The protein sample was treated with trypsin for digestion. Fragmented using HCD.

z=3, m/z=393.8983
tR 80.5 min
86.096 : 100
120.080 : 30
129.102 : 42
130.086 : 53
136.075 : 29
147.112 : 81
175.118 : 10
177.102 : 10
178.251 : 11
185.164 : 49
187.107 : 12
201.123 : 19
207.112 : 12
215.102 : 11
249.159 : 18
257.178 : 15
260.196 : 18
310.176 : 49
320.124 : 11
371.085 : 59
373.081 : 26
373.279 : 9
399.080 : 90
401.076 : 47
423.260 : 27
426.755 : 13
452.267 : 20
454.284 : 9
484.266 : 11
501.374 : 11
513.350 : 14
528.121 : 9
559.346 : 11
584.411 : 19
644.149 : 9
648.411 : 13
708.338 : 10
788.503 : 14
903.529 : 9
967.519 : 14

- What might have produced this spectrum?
  IVDGFM(+15.99)KLLK (99%)

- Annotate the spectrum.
  86.096 is immonium L/I, 120.080 is immonium F, 129.102 is y_1-H2O, 130.086 is y_1-NH3, 147.112 is y_1, 185.164 is a_2, 187.107 is internal VD-CO, 215.102 is internal VD, 260.196 is y_2, 310.176 is b_3-H2O, 320.124 is internal DGF, 373.279 is y_3, 426.755 is y_7 2+, 452.267 is y_8-CH4SO 2+, 484.266 is y_8 2+, 501.374 is y_4, 584.411 is y_5-CH4SO, 648.411 is y_5, 788.503 is y_7-CH4SO, 903.529 is y_8-CH4SO, 967.519 is y_8

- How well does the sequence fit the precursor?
  That is an error of -0.2 ppm, since the calculated m/z is 393.8984.